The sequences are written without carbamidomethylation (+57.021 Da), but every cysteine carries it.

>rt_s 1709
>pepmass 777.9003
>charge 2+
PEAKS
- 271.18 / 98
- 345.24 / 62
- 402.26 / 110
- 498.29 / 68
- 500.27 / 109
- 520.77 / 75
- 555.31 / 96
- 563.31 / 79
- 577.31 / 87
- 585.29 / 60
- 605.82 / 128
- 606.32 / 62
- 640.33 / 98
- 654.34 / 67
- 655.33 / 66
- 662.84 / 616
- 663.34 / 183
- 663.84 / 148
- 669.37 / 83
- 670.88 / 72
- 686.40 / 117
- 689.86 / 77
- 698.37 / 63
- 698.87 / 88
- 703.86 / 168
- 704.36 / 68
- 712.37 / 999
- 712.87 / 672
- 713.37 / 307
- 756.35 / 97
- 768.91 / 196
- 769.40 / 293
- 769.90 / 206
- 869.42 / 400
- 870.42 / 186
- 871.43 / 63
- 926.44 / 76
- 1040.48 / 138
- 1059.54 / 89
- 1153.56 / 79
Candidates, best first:
1. KGGGGGGGGGGGLGGGLGNVL 0.99
Mods: none
Theoretical neutral mass: 1553.7910 Da
Error: -3.2 ppm
Bonds covered: 9 of 20
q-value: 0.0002
Protein: Calpain small subunit 1 (CAPNS1, P04632)
Observed mass: 1553.786 Da
Assignments:
345.24	y3
402.26	y4
498.29	y5-17
500.27	a8
520.77	b16(2+)
555.31	y6-17
577.31	b17(2+)
585.29	b9
605.82	b18(2+)
662.84	b19(2+)
669.37	y8-17
686.40	y8
712.37	b20(2+)
756.35	b12
768.91	p-18(2+)
869.42	b13
870.42	b13+i
926.44	b14
1040.48	b16
1153.56	b17

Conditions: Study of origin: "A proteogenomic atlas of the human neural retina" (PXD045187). Sample: Homo sapiens. The protein sample was treated with chymotrypsin for digestion. Instrument used: timsTOF Pro 2. Fragment masses are of low resolution, good to about 0.5 m/z.